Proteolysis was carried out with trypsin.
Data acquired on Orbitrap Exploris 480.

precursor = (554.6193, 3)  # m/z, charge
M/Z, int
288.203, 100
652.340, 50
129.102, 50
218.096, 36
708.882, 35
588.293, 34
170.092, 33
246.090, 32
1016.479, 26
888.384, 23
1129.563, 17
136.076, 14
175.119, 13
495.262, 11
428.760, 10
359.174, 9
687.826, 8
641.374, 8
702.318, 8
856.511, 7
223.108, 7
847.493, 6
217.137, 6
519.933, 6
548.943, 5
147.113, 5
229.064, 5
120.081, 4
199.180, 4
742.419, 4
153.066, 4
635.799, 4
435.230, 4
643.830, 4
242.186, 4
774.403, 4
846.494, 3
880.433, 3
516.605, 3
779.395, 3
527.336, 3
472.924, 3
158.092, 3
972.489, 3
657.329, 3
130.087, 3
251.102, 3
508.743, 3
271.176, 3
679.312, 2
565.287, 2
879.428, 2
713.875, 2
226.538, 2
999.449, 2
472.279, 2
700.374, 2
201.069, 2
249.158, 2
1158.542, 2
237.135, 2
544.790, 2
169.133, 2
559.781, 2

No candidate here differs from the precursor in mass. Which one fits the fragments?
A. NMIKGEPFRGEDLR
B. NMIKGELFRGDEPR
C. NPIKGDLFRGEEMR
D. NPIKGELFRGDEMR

Answer: A
Matched b and y ion counts: 11 for A, 9 for B, 2 for C and 2 for D.

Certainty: firm, 99%
Annotation: y1 (175.119), y2 (288.203), y8++ (495.262), y9++ (559.781), y10++ (588.293), y11++ (652.340), y11+++ (435.230), y12++ (708.882), y12+++ (472.924), y13++ (774.403), y13+++ (516.605), b2 (246.090), b3 (359.174), b12++ (687.826), y1-NH3 (158.092), y2-NH3 (271.176), y8-NH3 (972.489), y10-NH3 (1158.542), y11-NH3++ (643.830), y12-NH3++ (700.374), b2-NH3 (229.064), b12-NH3++ (679.312), a2 (218.096), precursor-NH3+++ (548.943), internal IK (242.186), internal PFRGED (702.318), imm(F) (120.081)